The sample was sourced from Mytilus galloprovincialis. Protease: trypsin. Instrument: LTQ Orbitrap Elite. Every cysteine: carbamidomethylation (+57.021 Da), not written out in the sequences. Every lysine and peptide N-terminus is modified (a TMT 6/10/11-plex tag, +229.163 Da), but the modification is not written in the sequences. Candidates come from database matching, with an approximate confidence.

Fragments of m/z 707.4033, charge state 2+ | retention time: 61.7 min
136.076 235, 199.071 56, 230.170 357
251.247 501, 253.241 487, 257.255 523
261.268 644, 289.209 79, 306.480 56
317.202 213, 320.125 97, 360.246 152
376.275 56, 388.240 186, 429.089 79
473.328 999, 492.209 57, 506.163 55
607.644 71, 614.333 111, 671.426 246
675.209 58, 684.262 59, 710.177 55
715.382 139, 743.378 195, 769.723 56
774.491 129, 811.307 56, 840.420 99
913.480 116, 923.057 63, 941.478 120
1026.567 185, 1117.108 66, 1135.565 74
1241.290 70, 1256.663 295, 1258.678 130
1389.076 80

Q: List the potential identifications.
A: SAPEEPTPK (very strong, 99%)

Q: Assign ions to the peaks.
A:
| m/z | ion |
|---|---|
| 230.17 | cleaved tag |
| 289.21 | a1 |
| 317.20 | b1 |
| 360.25 | a2 |
| 376.28 | y1 |
| 388.24 | b2 |
| 473.33 | y2 |
| 614.33 | b4 |
| 671.43 | y4 |
| 715.38 | a5 |
| 743.38 | b5 |
| 913.48 | a7 |
| 941.48 | b7 |
| 1026.57 | y7 |